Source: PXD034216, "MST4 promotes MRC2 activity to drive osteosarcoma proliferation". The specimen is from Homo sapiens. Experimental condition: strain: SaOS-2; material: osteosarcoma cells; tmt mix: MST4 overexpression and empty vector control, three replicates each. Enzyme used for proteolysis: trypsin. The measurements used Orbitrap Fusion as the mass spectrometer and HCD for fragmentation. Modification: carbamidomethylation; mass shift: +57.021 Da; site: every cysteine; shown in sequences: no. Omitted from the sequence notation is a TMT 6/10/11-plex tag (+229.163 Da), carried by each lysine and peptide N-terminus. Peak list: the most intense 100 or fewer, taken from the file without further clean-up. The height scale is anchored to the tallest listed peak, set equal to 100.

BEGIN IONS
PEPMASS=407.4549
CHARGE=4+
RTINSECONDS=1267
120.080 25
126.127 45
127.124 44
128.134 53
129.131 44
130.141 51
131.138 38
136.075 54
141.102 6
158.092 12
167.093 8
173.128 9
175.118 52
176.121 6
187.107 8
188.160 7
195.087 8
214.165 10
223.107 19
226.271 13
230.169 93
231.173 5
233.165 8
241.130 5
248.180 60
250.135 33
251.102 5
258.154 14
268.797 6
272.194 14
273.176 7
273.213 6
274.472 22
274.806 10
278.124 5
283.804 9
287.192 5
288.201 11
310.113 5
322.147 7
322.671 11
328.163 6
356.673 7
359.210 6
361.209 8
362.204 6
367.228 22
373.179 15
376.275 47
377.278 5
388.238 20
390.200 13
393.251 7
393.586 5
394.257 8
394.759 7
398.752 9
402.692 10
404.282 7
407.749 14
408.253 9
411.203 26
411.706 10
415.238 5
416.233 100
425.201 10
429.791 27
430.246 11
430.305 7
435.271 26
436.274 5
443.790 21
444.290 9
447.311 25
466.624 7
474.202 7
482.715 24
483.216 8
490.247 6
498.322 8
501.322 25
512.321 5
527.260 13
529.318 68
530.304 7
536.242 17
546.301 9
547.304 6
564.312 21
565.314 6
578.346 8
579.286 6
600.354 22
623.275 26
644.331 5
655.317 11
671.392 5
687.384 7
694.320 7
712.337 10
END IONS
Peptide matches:
1. CHQGHDVEFIR	confident
Elemental formula: C67[13C]4H108N21[15N]O20S
Monoisotopic mass: 1625.7935 Da
Error: -1.9 ppm
Intensity explained: 40%
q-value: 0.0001
Taxon: Homo sapiens
Measured neutral mass: 1625.790 Da
Order not shown by the fragments: none
Peak identities: imm F = 120.08 | reporter ion = 126.13 | reporter ion = 127.12 | reporter ion = 128.13 | reporter ion = 129.13 | reporter ion = 130.14 | reporter ion = 131.14 | y1-NH3 = 158.09 | y1 = 175.12 | y1 M+1 = 176.12 | cleaved tag = 230.17 | cleaved tag M+1 = 231.17 | b5^3+ = 283.80 | y2 = 288.20 | internal-GHD = 310.11 | b6^3+ = 322.15 | b3^2+ = 328.16 | b4^2+ = 356.67 | a1 = 362.20 | b1 = 390.20 | b5^2+ = 425.20 | y3 = 435.27 | y3 M+1 = 436.27 | b6-NH3^2+ = 474.20 | b6^2+ = 482.72 | b6^2+ M+1 = 483.22 | b2 = 527.26 | y4-H2O = 546.30 | y4-H2O M+1 = 547.30 | y4 = 564.31 | y4 M+1 = 565.31 | b3 = 655.32 | b4 = 712.34